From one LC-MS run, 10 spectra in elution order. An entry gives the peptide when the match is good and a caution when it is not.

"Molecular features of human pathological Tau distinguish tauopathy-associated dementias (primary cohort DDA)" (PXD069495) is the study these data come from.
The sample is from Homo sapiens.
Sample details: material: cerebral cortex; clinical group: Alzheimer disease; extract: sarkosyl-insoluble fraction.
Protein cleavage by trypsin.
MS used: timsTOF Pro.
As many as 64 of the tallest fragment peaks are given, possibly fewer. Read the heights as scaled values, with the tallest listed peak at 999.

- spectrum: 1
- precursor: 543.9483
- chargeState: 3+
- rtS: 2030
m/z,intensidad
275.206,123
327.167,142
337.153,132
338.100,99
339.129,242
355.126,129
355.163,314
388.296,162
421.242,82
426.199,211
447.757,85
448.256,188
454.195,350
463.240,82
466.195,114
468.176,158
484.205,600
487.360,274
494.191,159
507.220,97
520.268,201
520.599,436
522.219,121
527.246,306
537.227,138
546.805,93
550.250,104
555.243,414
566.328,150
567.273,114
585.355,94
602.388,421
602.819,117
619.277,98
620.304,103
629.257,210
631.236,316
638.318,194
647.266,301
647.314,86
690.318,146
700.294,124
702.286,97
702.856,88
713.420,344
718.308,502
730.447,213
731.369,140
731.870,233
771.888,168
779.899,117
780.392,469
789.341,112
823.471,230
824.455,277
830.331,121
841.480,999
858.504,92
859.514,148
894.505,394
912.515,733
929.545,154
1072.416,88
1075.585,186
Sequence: APGAEEYAQ(-nh3)QDVLKK
ID confidence: 70%
Not ruled out: APGAEEYAQQ(-nh3)DVLKK, probability 5%
Localization is not certain.
Interpreted peaks for the leading candidate:
275.206	y2
355.126	int. Q(-nh3)QD
355.163	int. PGAE
388.296	y3
421.242	y7 2+
426.199	b5
447.757	y8-H2O 2+
448.256	y8-NH3 2+
454.195	int. Q(-nh3)QDV
484.205	int. PGAEE
487.360	y4
520.268	y14 3+
527.246	a6
537.227	b6-H2O
555.243	b6
585.355	y5-NH3
602.388	y5
602.819	y10 2+
647.266	int. PGAEEY
700.294	b7-H2O
702.856	y12 2+
713.420	y6-NH3
718.308	b7
730.447	y6
731.369	y13 2+
731.870	y13 2+ isotope
779.899	y14 2+
789.341	b8
823.471	y7-H2O
824.455	y7-NH3
841.480	y7
894.505	y8-H2O
912.515	y8
1075.585	y9

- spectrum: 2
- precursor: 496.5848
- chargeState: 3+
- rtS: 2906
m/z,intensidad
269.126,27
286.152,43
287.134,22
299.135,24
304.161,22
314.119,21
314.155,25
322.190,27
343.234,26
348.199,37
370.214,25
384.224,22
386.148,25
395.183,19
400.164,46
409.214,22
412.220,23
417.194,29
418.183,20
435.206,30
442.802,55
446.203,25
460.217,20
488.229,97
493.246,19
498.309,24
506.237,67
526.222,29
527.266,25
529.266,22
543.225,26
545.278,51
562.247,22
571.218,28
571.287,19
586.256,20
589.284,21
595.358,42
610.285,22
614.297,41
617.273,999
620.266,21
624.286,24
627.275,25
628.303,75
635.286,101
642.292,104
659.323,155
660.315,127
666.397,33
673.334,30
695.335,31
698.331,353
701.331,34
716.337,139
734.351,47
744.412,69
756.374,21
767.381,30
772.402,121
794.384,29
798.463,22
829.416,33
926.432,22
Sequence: VKEGMNIVE(-h2o)AMER
ID confidence: 55%
Not ruled out: VKEGMNIVEAME(-h2o)R, probability 30%
Localization is not certain.
Species: Homo sapiens
Interpreted peaks for the leading candidate:
286.152	y2-H2O
287.134	y2-NH3
304.161	y2
314.119	int. E(-h2o)AM
417.194	y3-H2O
418.183	y3-NH3
435.206	y3
488.229	y4-H2O
506.237	y4
527.266	b10 2+
545.278	b5
617.273	y5
642.292	b6-NH3
659.323	b6
698.331	y6-H2O
716.337	y6
744.412	a7
772.402	b7
829.416	y7
926.432	y8-NH3

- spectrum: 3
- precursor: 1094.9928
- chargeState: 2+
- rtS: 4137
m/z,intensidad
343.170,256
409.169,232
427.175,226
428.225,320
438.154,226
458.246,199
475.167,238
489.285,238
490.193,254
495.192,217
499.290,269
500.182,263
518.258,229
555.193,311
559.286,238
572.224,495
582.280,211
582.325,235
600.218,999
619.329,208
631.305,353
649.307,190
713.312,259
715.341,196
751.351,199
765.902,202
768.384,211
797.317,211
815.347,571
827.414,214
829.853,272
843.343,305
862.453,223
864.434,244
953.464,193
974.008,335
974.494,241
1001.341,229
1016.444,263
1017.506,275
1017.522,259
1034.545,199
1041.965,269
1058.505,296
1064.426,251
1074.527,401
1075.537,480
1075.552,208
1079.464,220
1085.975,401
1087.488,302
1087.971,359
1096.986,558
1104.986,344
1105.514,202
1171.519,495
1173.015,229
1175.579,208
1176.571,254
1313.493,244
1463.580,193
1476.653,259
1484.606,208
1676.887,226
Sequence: ASMM(ox)YLEN(deam)GTPDTAAMALER
ID confidence: 30%
Not ruled out: ASM(ox)MYLEN(deam)GTPDTAAMALER, probability 15%
Localization is not certain.
Interpreted peaks for the leading candidate:
572.224	a5
600.218	b5
619.329	y5
649.307	b6-CH4SO
713.312	b6
862.453	y8
1074.527	y10
1075.537	y10 isotope
1085.975	p-H2O 2+
1175.579	y11
1476.653	y14

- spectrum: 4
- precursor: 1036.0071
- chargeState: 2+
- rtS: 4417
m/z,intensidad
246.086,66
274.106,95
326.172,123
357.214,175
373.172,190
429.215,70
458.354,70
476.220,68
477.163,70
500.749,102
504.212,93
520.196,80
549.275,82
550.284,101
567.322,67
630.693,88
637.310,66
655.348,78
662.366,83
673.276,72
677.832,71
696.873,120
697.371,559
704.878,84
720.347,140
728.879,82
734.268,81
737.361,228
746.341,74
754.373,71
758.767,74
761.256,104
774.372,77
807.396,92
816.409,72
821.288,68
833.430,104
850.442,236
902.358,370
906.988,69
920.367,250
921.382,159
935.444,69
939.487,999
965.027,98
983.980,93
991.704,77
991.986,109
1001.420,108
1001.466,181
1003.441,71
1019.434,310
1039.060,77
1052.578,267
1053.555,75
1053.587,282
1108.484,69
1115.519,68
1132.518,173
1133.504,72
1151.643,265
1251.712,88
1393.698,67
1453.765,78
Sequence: DSAVMDDSVVIPSHQVSTLA
ID confidence: 90%
Species: Homo sapiens
Interpreted peaks:
274.106	b3
373.172	b4
476.220	a5
504.212	b5
549.275	int. PSHQV
567.322	y11-H2O 2+
734.268	b7
902.358	b9-H2O
920.367	b9
939.487	y9
1001.420	b10-H2O
1019.434	b10
1052.578	y10
1053.587	y10 isotope
1132.518	b11
1151.643	y11

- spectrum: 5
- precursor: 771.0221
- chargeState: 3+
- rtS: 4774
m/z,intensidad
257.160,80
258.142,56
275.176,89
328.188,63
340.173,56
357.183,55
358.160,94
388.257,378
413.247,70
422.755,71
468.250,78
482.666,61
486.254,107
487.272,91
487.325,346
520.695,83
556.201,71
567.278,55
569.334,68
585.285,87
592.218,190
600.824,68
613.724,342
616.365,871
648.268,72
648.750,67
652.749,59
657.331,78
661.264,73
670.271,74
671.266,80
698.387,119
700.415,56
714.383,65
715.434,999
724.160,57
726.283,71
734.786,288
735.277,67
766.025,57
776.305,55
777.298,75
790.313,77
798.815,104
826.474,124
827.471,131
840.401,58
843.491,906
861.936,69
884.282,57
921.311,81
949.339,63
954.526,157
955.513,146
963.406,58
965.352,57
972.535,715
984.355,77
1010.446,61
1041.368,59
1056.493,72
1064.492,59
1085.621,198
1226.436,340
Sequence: EAALTSEEVGADLEQVEVLQK with an iron(III) ion in place of three protons (+52.911 Da) (unlocalised)
ID confidence: 90%
Species: Homo sapiens
Interpreted peaks:
257.160	y2-H2O
258.142	y2-NH3
275.176	y2
328.188	int. VEV
358.160	int. EEV
388.257	y3
413.247	y7-H2O 2+
487.325	y4
600.824	y10 2+
616.365	y5
714.383	y13 2+
715.434	y6
826.474	y7-NH3
827.471	y7-NH3 isotope
843.491	y7
884.282	b8
954.526	y8-H2O
955.513	y8-NH3
965.352	b9-H2O
972.535	y8
1085.621	y9
1226.436	b12

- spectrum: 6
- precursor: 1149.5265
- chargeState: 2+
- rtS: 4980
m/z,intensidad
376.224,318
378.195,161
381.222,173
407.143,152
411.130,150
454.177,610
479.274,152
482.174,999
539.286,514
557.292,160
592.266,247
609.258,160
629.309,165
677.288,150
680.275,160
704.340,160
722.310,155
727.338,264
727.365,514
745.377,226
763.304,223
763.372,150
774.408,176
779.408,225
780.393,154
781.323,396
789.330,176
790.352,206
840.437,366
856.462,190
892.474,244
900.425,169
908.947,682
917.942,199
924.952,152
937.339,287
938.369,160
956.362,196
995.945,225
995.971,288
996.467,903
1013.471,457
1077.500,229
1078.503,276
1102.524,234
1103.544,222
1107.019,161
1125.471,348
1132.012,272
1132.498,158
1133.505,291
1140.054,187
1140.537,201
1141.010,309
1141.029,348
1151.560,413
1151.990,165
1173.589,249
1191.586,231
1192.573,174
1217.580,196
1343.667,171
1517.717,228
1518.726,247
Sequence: GSYC(pam)PTTC(pam)GIADFLSTYQTK
ID confidence: 99%
Species: Homo sapiens
Interpreted peaks:
376.224	y3
454.177	a4
482.174	b4
539.286	y4
680.275	b6
727.365	y6
763.304	b7-H2O
781.323	b7
840.437	y7
900.425	y16-NH3 2+
908.947	y16 2+
995.971	y17 2+
1077.500	y18 2+
1125.471	b10
1140.537	p-H2O 2+
1141.010	p-NH3 2+
1141.029	p-H2O 2+ isotope
1173.589	y10
1517.717	y13
1518.726	y13 isotope

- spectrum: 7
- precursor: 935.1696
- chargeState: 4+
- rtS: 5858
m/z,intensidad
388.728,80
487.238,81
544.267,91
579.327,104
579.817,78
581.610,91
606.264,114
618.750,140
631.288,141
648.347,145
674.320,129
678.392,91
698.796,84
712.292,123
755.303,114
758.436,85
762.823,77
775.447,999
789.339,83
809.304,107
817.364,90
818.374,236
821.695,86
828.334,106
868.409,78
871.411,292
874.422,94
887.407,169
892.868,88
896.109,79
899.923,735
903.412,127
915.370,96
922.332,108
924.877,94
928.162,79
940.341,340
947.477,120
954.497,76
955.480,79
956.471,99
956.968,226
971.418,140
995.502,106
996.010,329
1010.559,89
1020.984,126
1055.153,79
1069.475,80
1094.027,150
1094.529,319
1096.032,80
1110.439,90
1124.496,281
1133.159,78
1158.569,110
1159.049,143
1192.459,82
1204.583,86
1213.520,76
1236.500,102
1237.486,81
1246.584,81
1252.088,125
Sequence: IAGTNAEVMPAQWEFQIGPC(pam)EGISMGDHLWVAR with an iron(III) ion in place of three protons (+52.911 Da) (unlocalised)
ID confidence: 40%
Interpreted peaks:
809.304	b8
871.411	y15 2+
899.923	y16 2+
922.332	b9-H2O
940.341	b9
947.477	y17-H2O 2+
956.471	y17 2+
1094.027	y19 2+
1094.529	y19 2+ isotope
1158.569	y20 2+
1236.500	b12

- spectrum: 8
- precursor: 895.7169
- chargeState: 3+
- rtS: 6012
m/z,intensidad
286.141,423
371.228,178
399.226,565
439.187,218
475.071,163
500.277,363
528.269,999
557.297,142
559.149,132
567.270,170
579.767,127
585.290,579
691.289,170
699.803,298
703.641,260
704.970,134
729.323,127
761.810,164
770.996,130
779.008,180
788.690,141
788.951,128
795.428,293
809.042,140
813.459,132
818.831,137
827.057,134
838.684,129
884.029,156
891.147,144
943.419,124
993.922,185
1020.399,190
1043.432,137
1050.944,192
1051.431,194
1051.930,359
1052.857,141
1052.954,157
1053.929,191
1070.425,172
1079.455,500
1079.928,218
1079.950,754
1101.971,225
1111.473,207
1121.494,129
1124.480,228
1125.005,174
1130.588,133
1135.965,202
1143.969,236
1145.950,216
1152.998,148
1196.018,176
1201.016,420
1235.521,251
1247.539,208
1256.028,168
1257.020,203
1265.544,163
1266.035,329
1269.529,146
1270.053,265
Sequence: GVEIEGPLSTETNWDIAHMISGFE + an iron(III) ion in place of three protons (+52.911 Da) (site open)
ID confidence: 40%
Interpreted peaks:
286.141	b3
371.228	a4
399.226	b4
439.187	y4
500.277	a5
528.269	b5
557.297	a6
585.290	b6
795.428	b8
1050.944	y18 2+
1079.455	y19 2+
1079.950	y19 2+ isotope
1143.969	y20 2+
1196.018	b22 2+
1256.028	y22-H2O 2+

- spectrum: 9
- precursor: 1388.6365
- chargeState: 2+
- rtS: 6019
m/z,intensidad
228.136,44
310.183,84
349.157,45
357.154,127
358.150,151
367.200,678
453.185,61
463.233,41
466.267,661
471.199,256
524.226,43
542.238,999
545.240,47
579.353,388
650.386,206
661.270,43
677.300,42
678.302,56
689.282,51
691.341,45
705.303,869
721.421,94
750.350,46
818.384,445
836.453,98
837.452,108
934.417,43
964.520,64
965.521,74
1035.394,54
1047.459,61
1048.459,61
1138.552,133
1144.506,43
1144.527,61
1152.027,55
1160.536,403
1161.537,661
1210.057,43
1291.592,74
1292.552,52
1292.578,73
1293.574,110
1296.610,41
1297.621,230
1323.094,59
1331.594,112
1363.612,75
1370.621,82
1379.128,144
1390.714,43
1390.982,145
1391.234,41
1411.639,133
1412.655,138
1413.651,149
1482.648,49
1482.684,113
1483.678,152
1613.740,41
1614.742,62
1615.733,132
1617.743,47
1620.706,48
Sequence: PYQC(pam)EEC(pam)GRAFNDNANLIRHQR
ID confidence: 35%
Interpreted peaks:
1160.536	b19-NH3 2+
1292.578	b21-H2O 2+
1331.594	y21-NH3 2+

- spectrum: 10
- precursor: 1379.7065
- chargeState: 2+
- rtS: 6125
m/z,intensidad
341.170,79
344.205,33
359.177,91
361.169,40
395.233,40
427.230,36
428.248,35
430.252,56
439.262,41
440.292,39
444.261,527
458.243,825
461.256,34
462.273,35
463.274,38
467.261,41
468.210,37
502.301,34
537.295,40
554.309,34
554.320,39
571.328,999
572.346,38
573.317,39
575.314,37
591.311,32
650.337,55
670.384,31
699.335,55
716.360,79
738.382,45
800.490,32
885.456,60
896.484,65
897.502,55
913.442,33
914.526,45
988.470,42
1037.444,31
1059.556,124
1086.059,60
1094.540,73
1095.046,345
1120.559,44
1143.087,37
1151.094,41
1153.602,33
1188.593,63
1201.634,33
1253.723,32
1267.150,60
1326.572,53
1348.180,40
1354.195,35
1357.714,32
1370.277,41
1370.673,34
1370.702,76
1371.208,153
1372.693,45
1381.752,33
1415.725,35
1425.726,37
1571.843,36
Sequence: no confident match